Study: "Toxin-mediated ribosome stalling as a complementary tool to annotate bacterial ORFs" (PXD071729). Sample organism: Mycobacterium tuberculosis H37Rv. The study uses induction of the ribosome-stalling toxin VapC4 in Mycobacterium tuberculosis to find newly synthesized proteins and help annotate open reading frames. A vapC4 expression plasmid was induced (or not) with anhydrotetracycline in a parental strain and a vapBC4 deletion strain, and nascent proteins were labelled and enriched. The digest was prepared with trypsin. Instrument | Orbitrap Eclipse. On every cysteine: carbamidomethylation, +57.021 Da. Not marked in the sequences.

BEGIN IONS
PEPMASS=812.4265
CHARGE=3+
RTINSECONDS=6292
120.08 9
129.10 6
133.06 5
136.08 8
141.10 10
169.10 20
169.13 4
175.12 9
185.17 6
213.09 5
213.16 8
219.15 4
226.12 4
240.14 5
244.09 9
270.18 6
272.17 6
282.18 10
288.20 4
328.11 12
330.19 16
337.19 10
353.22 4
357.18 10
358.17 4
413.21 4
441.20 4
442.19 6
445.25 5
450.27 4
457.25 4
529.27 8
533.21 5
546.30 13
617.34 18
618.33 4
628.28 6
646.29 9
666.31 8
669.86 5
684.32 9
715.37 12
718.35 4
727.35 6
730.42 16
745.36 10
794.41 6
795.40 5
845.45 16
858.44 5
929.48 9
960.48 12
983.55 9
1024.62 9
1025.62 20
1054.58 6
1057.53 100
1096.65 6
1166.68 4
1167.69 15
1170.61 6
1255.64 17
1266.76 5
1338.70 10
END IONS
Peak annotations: 141.10 = AP-CO internal | 169.10 = AP internal | 175.12 = y1+ | 185.17 = VL-CO internal | 213.09 = PD internal | 213.16 = VL internal | 240.14 = APA internal | 282.18 = IAP internal | 328.11 = PDD internal | 337.19 = APAP internal | 353.22 = IAPA internal | 441.20 = LPDD internal | 445.25 = y4+ | 450.27 = PAPAL internal | 529.27 = y10++ | 533.21 = b5+ | 546.30 = y5+ | 617.34 = y6+ | 628.28 = b6-H2O+ | 646.29 = b6+ | 669.86 = y13++ | 727.35 = b7-H2O+ | 730.42 = y7+ | 745.36 = b7+ | 845.45 = y8+ | 858.44 = b8+ | 929.48 = b9+ | 960.48 = y9+ | 1057.53 = y10+ | 1170.61 = y11+ | 1338.70 = y13+
Matches:
1. DGTCVLVIAPAPALPDDLATAAQR (firm, 99%)
Monoisotopic mass: 2434.2526 Da
Precursor mass error: +2.1 ppm
Bond coverage: 15 of 23
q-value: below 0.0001
Taxon: Mycobacterium tuberculosis